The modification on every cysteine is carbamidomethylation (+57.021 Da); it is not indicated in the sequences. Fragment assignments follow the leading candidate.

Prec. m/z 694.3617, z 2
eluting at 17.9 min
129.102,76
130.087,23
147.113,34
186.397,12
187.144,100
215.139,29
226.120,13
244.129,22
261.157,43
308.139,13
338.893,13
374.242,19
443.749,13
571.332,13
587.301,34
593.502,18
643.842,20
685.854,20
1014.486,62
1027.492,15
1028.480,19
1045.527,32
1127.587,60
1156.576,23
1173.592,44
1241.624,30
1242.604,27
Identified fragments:
ion	m/z
y1+	147.113
y2+	261.157
y3+	374.242
y8+	1045.527
y9+	1173.592
y9++	587.301
y10++	643.842
b2+	215.139
b8+	1014.486
b9+	1127.587
b10+	1241.624
y1-H2O+	129.102
y1-NH3+	130.087
y2-NH3+	244.129
y9-NH3+	1156.576
a2+	187.144
precursor-NH3++	685.854
Match: TLQQEREELNK
Assignment confidence: 99%
Next best: none in contention
Modified residues: none
Elemental formula: C57H98N18O22
Calculated mass: 1386.7103 Da
Mass error: -1.1 ppm
Matched intensity: 81%
Bond coverage: 6 of 10
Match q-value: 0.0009
Source protein: Serine/threonine-protein kinase MRCK alpha (Cdc42bpa, Q3UU96)
Residues: 539-549
Organism: Mus musculus
Precursor neutral mass: 1386.709 Da

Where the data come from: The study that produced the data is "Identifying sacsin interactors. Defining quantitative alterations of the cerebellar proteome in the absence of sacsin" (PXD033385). Species in the dataset: Homo sapiens and Mus musculus. Sample details: strain: C57BL/6; material: cerebellum; genotype: Sacs knockout; extract: whole tissue lysate (8 M urea); method: Orbitrap Exploris 480. Cleavage enzyme: trypsin. Peptides were fragmented with HCD.